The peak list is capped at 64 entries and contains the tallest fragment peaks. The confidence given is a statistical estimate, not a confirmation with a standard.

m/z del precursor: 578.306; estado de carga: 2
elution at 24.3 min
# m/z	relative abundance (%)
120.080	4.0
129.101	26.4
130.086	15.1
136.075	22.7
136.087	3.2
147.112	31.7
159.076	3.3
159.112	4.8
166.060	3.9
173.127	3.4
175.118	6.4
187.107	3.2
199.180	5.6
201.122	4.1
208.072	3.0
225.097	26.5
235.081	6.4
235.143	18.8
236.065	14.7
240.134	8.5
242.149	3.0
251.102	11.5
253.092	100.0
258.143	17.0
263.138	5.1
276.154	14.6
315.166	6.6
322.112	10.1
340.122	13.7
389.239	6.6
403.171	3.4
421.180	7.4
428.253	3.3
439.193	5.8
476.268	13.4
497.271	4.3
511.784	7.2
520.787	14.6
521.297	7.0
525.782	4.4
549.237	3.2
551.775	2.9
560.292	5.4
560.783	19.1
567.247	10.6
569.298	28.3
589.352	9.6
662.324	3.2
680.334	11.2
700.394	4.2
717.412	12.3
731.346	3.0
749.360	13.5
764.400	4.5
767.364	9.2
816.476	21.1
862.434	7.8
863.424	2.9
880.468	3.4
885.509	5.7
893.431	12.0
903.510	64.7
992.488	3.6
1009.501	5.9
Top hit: DHSVQLSLEK
Confidence: secure
Share of listed intensity explained: 75% | Cleavages seen: 9 of 9 | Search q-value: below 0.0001 | From protein: Zf-tcix domain-containing protein (B0261.7, O01442) | Organism: Caenorhabditis elegans | Precursor neutral mass: 1154.597 Da
Annotation: 129.101 (y1-H2O+) | 130.086 (y1-NH3+) | 147.112 (y1+) | 159.112 (int. SV-CO) | 173.127 (int. LS-CO) | 187.107 (int. SV) | 201.122 (int. LS) | 225.097 (a2+) | 235.081 (b2-H2O+) | 242.149 (int. QL) | 253.092 (b2+) | 258.143 (y2-H2O+) | 276.154 (y2+) | 315.166 (int. SVQ) | 322.112 (b3-H2O+) | 340.122 (b3+) | 389.239 (y3+) | 421.180 (b4-H2O+) | 439.193 (b4+) | 476.268 (y4+) | 511.784 (y9-H2O++) | 520.787 (y9++) | 549.237 (b5-H2O+) | 567.247 (b5+) | 569.298 (p-H2O++) | 589.352 (y5+) | 662.324 (b6-H2O+) | 680.334 (b6+) | 700.394 (y6-NH3+) | 717.412 (y6+) | 749.360 (b7-H2O+) | 767.364 (b7+) | 816.476 (y7+) | 862.434 (b8-H2O+) | 863.424 (b8-NH3+) | 885.509 (y8-H2O+) | 903.510 (y8+) | 1009.501 (b9+)

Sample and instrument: The material is from Caenorhabditis elegans. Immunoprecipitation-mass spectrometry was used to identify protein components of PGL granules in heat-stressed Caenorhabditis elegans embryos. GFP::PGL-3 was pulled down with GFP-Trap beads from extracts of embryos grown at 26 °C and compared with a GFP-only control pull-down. Digestion: trypsin. Recorded with HCD fragmentation (instrument: Orbitrap Exploris 480).